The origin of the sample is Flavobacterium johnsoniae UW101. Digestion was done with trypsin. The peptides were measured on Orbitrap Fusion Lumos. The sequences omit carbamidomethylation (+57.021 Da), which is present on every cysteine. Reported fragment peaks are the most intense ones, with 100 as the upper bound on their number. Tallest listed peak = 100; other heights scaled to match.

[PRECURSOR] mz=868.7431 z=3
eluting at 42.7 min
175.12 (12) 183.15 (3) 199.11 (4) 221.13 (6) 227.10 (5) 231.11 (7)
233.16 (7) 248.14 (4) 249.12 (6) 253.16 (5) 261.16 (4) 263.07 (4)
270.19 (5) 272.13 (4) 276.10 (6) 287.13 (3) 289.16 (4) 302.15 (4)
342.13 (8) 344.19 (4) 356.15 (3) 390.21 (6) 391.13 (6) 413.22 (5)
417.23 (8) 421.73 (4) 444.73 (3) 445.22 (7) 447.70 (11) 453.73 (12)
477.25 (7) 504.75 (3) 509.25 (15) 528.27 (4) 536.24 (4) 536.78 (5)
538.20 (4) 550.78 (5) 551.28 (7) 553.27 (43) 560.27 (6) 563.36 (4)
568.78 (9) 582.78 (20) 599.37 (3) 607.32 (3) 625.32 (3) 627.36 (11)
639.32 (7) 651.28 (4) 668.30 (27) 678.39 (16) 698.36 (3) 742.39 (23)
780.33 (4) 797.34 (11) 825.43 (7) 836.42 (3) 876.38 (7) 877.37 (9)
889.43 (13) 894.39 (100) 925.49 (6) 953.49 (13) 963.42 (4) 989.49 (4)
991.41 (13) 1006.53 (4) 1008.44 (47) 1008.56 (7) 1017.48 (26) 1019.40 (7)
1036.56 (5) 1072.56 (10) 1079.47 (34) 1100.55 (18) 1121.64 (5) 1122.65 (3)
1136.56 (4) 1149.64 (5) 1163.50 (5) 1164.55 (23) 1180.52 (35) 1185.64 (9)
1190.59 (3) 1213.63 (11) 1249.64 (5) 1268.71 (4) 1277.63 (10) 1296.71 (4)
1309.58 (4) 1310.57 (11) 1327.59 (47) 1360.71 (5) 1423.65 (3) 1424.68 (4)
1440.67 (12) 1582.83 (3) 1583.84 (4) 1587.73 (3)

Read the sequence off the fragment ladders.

Neutral precursor mass: 2603.207 Da, from m/z 868.7431 at charge 3+.

With water plus a proton (19.018) as the starting point, the y ladder from the C-terminus reads:
y1 175.12: +156.10 = R
y2 289.16: +114.04 = N
y3 390.21: +101.05 = T
y4 553.27: +163.06 = Y
y5 668.30: +115.03 = D
y6 797.34: +129.04 = E
y7 894.39: +97.05 = P
y8 1008.44: +114.05 = N
y9 1079.47: +71.03 = A
y10 1180.52: +101.05 = T
y11 1327.59: +147.07 = F
y12 1440.67: +113.08 = L/I
y13 1587.73: +147.06 = F
Interval from the last y ion to the full peptide (MH+): 1016.48 = unidentified residues

The b ladder begins at 1.007 (a proton) and is read from the N-terminus:
b2 270.19: +269.18 = perhaps L/I + R (order unknown)
b3 417.23: +147.04 = M(+15.99)
b5 627.36: +210.13 = perhaps L/I + P (order unknown)
b6 742.39: +115.03 = D
b7 889.43: +147.04 = M(+15.99)
b8 1017.48: +128.05 = Q
b9 1164.55: +147.07 = F
b10 1277.63: +113.08 = L/I

Result: <269.18>M[Oxidation]<210.13>DM[Oxidation]QFLFTANPEDYTNR, incomplete where a mass is shown. L is written for L/I.

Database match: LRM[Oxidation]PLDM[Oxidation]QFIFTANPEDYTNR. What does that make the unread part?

LR weighs 269.185, for the gap of 269.18.
PL weighs 210.137, for the gap of 210.13.
Its calculated mass is 2603.215 Da, and the precursor gives 2603.207.

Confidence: 99%
Peak labels:
| m/z | ion |
|---|---|
| 175.12 | y1 |
| 289.16 | y2 |
| 390.21 | y3 |
| 553.27 | y4 |
| 668.30 | y5 |
| 797.34 | y6 |
| 894.39 | y7 |
| 447.70 | y7++ |
| 1008.44 | y8 |
| 1079.47 | y9 |
| 1180.52 | y10 |
| 1327.59 | y11 |
| 1440.67 | y12 |
| 1587.73 | y13 |
| 270.19 | b2 |
| 417.23 | b3 |
| 627.36 | b5 |
| 742.39 | b6 |
| 889.43 | b7 |
| 445.22 | b7++ |
| 1017.48 | b8 |
| 509.25 | b8++ |
| 1164.55 | b9 |
| 582.78 | b9++ |
| 1277.63 | b10 |
| 639.32 | b10++ |
| 272.13 | y2-NH3 |
| 536.24 | y4-NH3 |
| 651.28 | y5-NH3 |
| 876.38 | y7-H2O |
| 877.37 | y7-NH3 |
| 991.41 | y8-NH3 |
| 1163.50 | y10-NH3 |
| 1309.58 | y11-H2O |
| 1310.57 | y11-NH3 |
| 1423.65 | y12-NH3 |
| 253.16 | b2-NH3 |
| 563.36 | b5-CH4SO |
| 678.39 | b6-CH4SO |
| 825.43 | b7-CH4SO |
| 953.49 | b8-CH4SO |
| 1100.55 | b9-CH4SO |
| 1213.63 | b10-CH4SO |
| 1360.71 | b11-CH4SO |
| 599.37 | a5 |
| 989.49 | a8 |
| 1136.56 | a9 |
| 1249.64 | a10 |
| 199.11 | internal PE-CO |
| 221.13 | internal FT-CO |
| 227.10 | internal PE |
| 231.11 | internal FT-H2O |
| 233.16 | internal FI-CO |
| 249.12 | internal FT |
| 261.16 | internal FI |
| 263.07 | internal DM[Oxidation] |
| 276.10 | internal M[Oxidation]Q |
| 287.13 | internal TAN |
| 342.13 | internal PED |
| 391.13 | internal DM[Oxidation]Q |
| 538.20 | internal DM[Oxidation]QF |